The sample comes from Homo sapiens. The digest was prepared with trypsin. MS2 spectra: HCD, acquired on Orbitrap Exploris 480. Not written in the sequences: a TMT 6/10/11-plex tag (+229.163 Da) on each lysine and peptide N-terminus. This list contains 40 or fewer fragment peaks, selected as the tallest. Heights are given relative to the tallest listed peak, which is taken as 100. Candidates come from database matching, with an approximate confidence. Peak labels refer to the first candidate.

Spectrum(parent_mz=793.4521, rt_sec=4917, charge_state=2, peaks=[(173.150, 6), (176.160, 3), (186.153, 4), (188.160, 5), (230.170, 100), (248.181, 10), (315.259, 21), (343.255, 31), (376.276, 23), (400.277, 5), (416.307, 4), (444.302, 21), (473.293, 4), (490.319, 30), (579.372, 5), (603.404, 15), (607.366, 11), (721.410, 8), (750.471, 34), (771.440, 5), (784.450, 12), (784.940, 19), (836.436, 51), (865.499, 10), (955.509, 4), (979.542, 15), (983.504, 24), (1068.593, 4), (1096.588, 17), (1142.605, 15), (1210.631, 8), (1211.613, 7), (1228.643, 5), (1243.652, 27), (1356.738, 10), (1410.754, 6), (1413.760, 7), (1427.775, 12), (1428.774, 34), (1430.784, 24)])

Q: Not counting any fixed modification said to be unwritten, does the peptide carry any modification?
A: No, none.

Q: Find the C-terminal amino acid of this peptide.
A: Lysine (K)

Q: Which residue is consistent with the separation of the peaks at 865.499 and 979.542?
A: Difference 114.043, in line with asparagine (N) (residue mass 114.043).

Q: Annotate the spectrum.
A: 376.28 y1, 490.32 y2, 603.40 y3, 750.47 y4, 865.50 y5, 979.54 y6, 1142.61 y7, 1243.65 y8, 343.26 b1, 444.30 b2, 607.37 b3, 721.41 b4, 836.44 b5, 983.50 b6, 1096.59 b7, 1210.63 b8, 473.29 y2-NH3, 315.26 a1, 416.31 a2, 579.37 a3, 955.51 a6, 1068.59 a7, 784.45 prec-H2O 2+, 784.94 prec-NH3 2+, 230.17 tag ion

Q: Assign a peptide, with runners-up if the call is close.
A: LTYNDFINK [99%]

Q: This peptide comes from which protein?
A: DNA topoisomerase 2-alpha (TOP2A, P11388), residues 693 to 701 (other genes whose proteins hold it: 1).

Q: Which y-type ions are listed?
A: y1, y2, y3, y4, y5, y6, y7 and y8.

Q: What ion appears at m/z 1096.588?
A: Identity of m/z 1096.588: b7 - the first 7 residues (LTYNDFI), charge 1+.

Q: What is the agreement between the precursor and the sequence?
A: The expected m/z is 793.4531, making the error -1.3 ppm.